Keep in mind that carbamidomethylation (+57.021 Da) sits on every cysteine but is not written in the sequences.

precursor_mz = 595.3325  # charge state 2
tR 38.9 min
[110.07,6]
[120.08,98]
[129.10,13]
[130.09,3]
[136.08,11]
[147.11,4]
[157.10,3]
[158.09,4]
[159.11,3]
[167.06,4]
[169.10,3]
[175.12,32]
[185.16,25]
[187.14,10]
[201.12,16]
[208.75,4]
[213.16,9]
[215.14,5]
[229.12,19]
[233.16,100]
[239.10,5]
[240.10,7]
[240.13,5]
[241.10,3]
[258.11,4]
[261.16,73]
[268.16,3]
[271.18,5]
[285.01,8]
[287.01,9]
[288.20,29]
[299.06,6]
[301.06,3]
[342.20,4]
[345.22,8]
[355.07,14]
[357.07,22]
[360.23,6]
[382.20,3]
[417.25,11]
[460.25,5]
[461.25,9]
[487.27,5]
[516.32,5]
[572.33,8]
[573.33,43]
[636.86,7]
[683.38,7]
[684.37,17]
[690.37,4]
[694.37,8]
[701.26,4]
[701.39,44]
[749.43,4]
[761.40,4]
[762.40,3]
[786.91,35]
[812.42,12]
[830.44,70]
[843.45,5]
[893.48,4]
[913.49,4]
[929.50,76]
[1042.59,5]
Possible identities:
* FLVEQGVEIR	very strong, 99%
PTMs: none | Calculated mass: 1188.6503 Da | Cleavages seen: 9 of 9 | Observed mass: 1188.650 Da | Stretches of unproven order: none
Ions assigned: 175.12 = y1, 288.20 = y2, 417.25 = y3, 516.32 = y4, 573.33 = y5, 701.39 = y6, 830.44 = y7, 929.50 = y8, 1042.59 = y9, 261.16 = b2, 360.23 = b3, 158.09 = y1-NH3, 271.18 = y2-NH3, 683.38 = y6-H2O, 684.37 = y6-NH3, 342.20 = y6-H2O++, 812.42 = y7-H2O, 233.16 = a2, 129.10 = int(GV-CO), 157.10 = int(GV), 185.16 = int(LV-CO), 201.12 = int(VE-CO), 213.16 = int(LV), 229.12 = int(VE), 240.10 = int(EQ-H2O), 258.11 = int(EQ), 120.08 = imm(F)

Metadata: Digest: trypsin. Fragment spectra were generated by HCD and measured on Q Exactive.